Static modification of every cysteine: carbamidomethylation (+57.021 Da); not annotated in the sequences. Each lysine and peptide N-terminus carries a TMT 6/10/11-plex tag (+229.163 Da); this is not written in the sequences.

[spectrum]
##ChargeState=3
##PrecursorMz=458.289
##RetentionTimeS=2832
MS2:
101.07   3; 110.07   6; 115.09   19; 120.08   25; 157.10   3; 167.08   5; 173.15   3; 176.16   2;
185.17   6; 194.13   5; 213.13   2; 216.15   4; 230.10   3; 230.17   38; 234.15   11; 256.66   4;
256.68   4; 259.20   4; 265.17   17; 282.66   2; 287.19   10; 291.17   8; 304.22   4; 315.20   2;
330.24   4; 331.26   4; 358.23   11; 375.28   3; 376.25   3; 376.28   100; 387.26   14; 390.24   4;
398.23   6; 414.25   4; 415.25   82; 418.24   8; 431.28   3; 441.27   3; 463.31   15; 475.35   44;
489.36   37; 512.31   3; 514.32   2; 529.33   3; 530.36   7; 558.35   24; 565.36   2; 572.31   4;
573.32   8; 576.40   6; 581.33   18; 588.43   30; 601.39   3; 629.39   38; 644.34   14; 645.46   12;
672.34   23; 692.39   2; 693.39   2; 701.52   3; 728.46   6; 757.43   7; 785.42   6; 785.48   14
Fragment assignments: 101.07 (imm(Q)), 230.17 (cleaved tag), 259.20 (a1), 287.19 (b1), 376.28 (y1), 387.26 (a2), 398.23 (b2-NH3), 415.25 (b2), 475.35 (y2), 512.31 (b3), 588.43 (y3), 644.34 (a4), 672.34 (b4), 701.52 (y4), 757.43 (a5), 785.42 (b5)
Putative peptide: GQPCILVK
Est. probability: 99%
Modifications: only the fixed ones
Theoretical neutral mass: 1371.8314 Da
Share of listed intensity explained: 50%
Bonds covered: 7 of 7
From protein: Sodium/potassium-transporting ATPase subunit beta-3 (Atp1b3, P97370)
Residues: 167-174

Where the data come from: Experimental condition: organism: Mus musculus; material: skin; treatment: vehicle (propylene glycol, ethanol, water); time: 1 week; fraction: 4. Proteins were cut into peptides with trypsin. Data were collected with HCD fragmentation on Q Exactive.